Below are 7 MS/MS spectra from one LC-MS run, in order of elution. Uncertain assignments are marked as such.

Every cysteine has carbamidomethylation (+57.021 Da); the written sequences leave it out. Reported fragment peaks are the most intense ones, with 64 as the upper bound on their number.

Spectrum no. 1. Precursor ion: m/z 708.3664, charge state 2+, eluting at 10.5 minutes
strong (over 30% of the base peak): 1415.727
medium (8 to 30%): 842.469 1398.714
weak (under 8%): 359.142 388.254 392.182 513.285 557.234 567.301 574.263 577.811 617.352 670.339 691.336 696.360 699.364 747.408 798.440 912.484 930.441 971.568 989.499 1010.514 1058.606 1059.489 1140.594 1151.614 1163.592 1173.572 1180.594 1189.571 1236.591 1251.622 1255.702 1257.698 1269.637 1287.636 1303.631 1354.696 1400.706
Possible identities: {"CPTSKPQTQGLAK": 0.99}
Elemental formula: C59H102N18O20S; Explained intensity: 64%; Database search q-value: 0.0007
Matched peaks:
b3: 359.142
y4: 388.254
b5-NH3: 557.234
b5: 574.263
y6: 617.352
precursor-H2O++: 699.364
y8: 842.469
b11-H2O: 1180.594
b12-H2O: 1251.622
y12: 1255.702
b12: 1269.637
precursor: 1415.727

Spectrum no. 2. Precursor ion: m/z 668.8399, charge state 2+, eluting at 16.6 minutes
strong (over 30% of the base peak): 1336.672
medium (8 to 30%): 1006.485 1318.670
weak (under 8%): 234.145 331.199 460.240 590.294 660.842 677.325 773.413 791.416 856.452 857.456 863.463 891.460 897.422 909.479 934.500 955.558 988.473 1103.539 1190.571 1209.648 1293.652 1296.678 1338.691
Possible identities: {"[Formyl]-IRYESLTDPSK": 0.65}
Matched peaks:
y2: 234.145
y3: 331.199
b4: 590.294
b5: 677.325
a7: 863.463
b7: 891.460
b8-H2O: 988.473
b8: 1006.485
b9: 1103.539
b10: 1190.571
precursor: 1336.672

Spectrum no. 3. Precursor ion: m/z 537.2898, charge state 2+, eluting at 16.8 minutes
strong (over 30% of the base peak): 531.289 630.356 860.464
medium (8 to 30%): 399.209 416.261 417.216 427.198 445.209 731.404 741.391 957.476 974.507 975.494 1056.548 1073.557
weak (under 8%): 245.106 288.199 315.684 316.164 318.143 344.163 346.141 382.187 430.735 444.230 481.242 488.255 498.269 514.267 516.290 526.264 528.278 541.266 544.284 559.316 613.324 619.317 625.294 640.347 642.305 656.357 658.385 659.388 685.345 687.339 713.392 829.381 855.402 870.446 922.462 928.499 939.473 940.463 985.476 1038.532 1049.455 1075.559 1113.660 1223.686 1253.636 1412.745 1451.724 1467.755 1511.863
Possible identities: {"VNFT[Dehydrated]VDQIR": 0.75}
Matched peaks:
y2: 288.199
y5++: 315.684
b3-NH3: 344.163
y3: 416.261
b4-NH3: 427.198
y7++: 430.735
b4: 444.230
int(FT[Dehydrated]VD): 445.209
y4-NH3: 514.267
b5-NH3: 526.264
precursor-H2O++: 528.278
y4: 531.289
y5-NH3: 613.324
y5: 630.356
y6: 713.392
y7: 860.464
y8-NH3: 957.476
y8: 974.507

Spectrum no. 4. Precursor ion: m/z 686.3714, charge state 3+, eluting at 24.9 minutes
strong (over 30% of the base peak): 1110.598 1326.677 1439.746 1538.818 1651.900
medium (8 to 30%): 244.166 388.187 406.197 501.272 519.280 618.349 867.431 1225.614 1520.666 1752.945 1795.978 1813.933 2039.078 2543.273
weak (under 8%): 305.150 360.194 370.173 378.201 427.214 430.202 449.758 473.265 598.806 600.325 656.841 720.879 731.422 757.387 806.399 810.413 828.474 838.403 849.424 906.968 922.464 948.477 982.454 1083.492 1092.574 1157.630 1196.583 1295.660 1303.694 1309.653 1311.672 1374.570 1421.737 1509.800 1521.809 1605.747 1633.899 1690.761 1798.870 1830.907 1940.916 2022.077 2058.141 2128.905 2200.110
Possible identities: {"[Formyl]-LYTLVLTDPDAPSRKDPK": 0.80}
Matched peaks:
y2: 244.166
b2: 305.150
a3: 378.201
b3-H2O: 388.187
b3: 406.197
y8++: 449.758
b4-H2O: 501.272
b4: 519.280
b5: 618.349
y10-H2O: 1092.574
y10: 1110.598
y11: 1225.614
b12-H2O: 1309.653
y12: 1326.677
y13-H2O: 1421.737
y13: 1439.746
y14: 1538.818
y15-H2O: 1633.899
y15: 1651.900
y16: 1752.945
b16: 1813.933

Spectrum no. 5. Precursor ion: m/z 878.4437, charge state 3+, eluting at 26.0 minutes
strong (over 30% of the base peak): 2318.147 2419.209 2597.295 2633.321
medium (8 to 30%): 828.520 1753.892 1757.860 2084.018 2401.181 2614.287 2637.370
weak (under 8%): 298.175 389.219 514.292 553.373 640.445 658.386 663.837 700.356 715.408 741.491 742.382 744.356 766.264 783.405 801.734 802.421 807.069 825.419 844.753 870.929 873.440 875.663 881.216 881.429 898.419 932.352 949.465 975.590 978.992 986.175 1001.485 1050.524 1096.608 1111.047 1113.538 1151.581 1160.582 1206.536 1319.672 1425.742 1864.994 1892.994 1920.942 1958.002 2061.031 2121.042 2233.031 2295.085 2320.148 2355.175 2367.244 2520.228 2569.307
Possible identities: {"LTTPTYGDLNHLVSATM[Oxidation]SGVTT[Dehydrated]SLR": 0.30, "LTTPTYGDLNHLVSATM[Oxidation]SGVT[Dehydrated]TSLR": 0.30, "LTTPTYGDLNHLVSATM[Oxidation]SGVTTS[Dehydrated]LR": 0.25}
Matched peaks (first sequence):
b3-H2O: 298.175
b5: 514.292
y6: 658.386
b12++: 663.837
y7: 715.408
b15-H2O++: 783.405
y23+++: 807.069
y9: 949.465
y19++: 978.992
y10: 1050.524
y21++: 1111.047
b13: 1425.742
y22: 2318.147
y23-CH4SO: 2355.175
y23-H2O: 2401.181
y23: 2419.209
y24: 2520.228
precursor: 2633.321

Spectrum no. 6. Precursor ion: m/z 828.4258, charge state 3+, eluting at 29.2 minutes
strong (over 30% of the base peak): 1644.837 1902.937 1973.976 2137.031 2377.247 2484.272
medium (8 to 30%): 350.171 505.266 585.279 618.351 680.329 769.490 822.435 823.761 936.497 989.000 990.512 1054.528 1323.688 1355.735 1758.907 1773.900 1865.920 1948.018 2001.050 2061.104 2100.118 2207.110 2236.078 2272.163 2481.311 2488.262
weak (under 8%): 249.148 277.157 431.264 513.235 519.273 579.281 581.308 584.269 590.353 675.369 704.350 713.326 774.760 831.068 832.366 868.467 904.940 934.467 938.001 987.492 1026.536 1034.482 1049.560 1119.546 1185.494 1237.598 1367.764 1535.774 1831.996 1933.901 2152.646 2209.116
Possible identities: {"YLVELGCIKP[Oxidation]LCDLLTVM[Oxidation]DAK": 0.35}
Matched peaks:
b2: 277.157
b4: 505.266
y5: 579.281
a5: 590.353
b5: 618.351
b6: 675.369
y6: 680.329
y12++: 704.350
y18++: 1054.528
y13: 1535.774
y16: 1865.920
y19: 2207.110

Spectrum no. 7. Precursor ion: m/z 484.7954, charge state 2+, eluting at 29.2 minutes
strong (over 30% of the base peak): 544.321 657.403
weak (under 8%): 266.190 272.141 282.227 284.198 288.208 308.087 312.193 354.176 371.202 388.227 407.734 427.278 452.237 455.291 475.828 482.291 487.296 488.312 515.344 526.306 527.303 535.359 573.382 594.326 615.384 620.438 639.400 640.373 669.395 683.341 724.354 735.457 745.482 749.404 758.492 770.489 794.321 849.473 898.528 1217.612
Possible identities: {"[Formyl]-LGIIGVVNR": 0.90}
Elemental formula: C43H77N13O12; Explained intensity: 83%; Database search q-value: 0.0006
Matched peaks:
a3: 284.198
b3: 312.193
y3-NH3: 371.202
y3: 388.227
b5: 482.291
y4: 487.296
y5-NH3: 527.303
y5: 544.321
y6-NH3: 640.373
y6: 657.403
y7: 770.489

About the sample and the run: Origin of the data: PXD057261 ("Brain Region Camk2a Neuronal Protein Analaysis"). Taxon: Mus musculus. Recorded for this sample: extract: BONCAT-labelled protein enrichment (DBCO beads). Enzymatic digestion was performed using trypsin. The instrument was timsTOF Pro.